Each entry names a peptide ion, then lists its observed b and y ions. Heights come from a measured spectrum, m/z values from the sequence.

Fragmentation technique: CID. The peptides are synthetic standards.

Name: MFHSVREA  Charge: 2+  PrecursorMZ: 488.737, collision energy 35
252.107	20	b4 2+
279.116	30	b2
349.683	999	y6 2+
375.199	50	y3
379.692	40	b6 2+
416.175	180	b3
423.217	120	y7 2+
444.213	80	b7 2+
474.267	90	y4
503.207	20	b4
561.299	340	y5
698.358	180	y6
758.377	20	b6
845.426	30	y7

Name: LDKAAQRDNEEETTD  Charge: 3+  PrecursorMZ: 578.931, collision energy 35
235.092	93	y2
336.140	27	y3
449.741	13	b8 2+
635.805	93	b11 2+
700.326	293	b12 2+
750.850	533	b13 2+
783.447	27	b7
801.374	999	b14 2+

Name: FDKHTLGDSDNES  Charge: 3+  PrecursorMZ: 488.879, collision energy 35
315.156	10	b5 2+
371.698	60	b6 2+
457.722	20	b8 2+
558.751	90	b10 2+
615.773	160	b11 2+
680.294	999	b12 2+

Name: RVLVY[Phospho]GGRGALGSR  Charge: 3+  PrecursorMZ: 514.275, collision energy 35
175.119	50	y1
185.134	10	b3 2+
216.632	10	y4 2+
256.177	180	b2
262.151	10	y2
319.172	100	y3
358.712	90	y7 2+
369.261	80	b3
387.222	40	y8 2+
415.733	40	y9 2+
432.257	120	y4
468.329	160	b4
491.255	519	b8 2+
503.294	90	y5
519.766	20	b9 2+
537.248	100	y10 2+
555.284	160	b10 2+
560.315	370	y6
586.782	200	y11 2+
611.826	110	b11 2+
640.337	140	b12 2+
643.324	999	y12 2+
683.853	100	b13 2+
692.858	250	y13 2+
711.359	30	b5
768.380	40	b6
825.402	60	b7
1073.489	20	y10

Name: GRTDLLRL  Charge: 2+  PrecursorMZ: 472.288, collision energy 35
214.130	105	b2
288.203	105	y2
315.178	105	b3
401.287	263	y3
406.741	683	b7 2+
430.204	999	b4
443.777	105	y7 2+
514.371	894	y4
543.289	210	b5
629.398	105	y5
656.373	315	b6
730.446	315	y6

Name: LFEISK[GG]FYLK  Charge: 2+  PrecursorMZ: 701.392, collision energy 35
260.197	80	y2
261.160	300	b2
390.202	400	b3
423.260	190	y3
450.253	30	y6 2+
503.286	110	b4
506.795	30	y7 2+
570.329	350	y4
571.798	330	b8 2+
590.318	50	b5
644.850	430	y9 2+
812.466	300	y5
832.456	130	b6
899.499	999	y6
979.525	130	b7
1012.583	519	y7
1141.625	539	y8
1142.588	400	b8
1255.672	230	b9
1288.694	20	y9

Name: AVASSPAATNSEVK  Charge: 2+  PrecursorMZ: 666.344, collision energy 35
242.150	70	b3
246.181	20	y2
329.182	60	b4
416.214	160	b5
458.740	70	y9 2+
462.256	30	y4
502.256	40	y10 2+
545.772	30	y11 2+
576.299	40	y5
581.291	290	y12 2+
584.304	40	b7
655.341	60	b8
677.346	90	y6
748.384	80	y7
756.389	20	b9
819.421	40	y8
870.432	10	b10
916.473	999	y9
1003.505	180	y10
1086.506	20	b12
1090.537	120	y11
1161.575	70	y12
1185.575	40	b13

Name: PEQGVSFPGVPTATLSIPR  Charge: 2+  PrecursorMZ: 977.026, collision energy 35
355.161	70	b3
412.183	30	b4
472.288	40	y4
511.251	90	b5
585.372	40	y5
598.283	30	b6
686.420	40	y6
745.352	120	b7
757.457	20	y7
842.404	20	b8
863.978	60	y17 2+
899.426	20	b9
955.557	639	y9
998.494	140	b10
1054.625	30	y10
1111.647	50	y11
1208.700	999	y12
1267.632	20	b13
1355.768	160	y13
1368.679	20	b14
1442.800	270	y14
1481.763	20	b15
1541.869	20	y15
1568.796	10	b16
1598.890	30	y16
1681.880	80	b17

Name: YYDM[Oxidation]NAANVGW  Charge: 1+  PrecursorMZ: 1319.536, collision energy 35
589.196	10	b4
617.304	50	y6
703.239	30	b5
731.347	20	y7
774.276	110	b6
845.313	120	b7
878.383	150	y8
959.356	170	b8
993.409	30	y9
1058.425	999	b9
1115.446	150	b10